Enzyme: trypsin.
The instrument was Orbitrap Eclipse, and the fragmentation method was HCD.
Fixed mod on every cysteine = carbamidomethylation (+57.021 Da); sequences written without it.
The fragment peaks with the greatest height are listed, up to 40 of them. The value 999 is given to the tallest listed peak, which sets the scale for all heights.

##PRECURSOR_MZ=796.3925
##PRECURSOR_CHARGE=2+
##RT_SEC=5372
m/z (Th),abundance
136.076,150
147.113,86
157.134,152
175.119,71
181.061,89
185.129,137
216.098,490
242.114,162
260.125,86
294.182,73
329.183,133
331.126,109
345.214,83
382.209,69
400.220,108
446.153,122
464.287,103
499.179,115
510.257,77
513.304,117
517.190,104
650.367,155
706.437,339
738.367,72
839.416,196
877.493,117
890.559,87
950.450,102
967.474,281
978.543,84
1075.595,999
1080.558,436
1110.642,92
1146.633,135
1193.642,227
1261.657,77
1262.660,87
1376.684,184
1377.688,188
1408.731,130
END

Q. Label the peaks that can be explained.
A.
- 147.113: y1
- 464.287: y4
- 650.367: y5
- 877.493: y8
- 978.543: y9
- 1075.595: y10
- 1146.633: y11
- 1261.657: y12
- 1376.684: y13
- 216.098: b2
- 331.126: b3
- 446.153: b4
- 517.190: b5
- 499.179: b5-H2O
- 329.183: int TGGI
- 1262.660: y12 isotope
- 1377.688: y13 isotope

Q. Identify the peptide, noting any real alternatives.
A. SQDDAPTGGIWGFIK
Confidence: 98%

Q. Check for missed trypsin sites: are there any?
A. Zero missed sites.

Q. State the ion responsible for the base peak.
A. For m/z 1075.595, the assignment is y10: the last 10 residues (PTGGIWGFIK), charge 1+.

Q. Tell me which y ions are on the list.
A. y1, y4, y5, y8, y9, y10, y11, y12 and y13.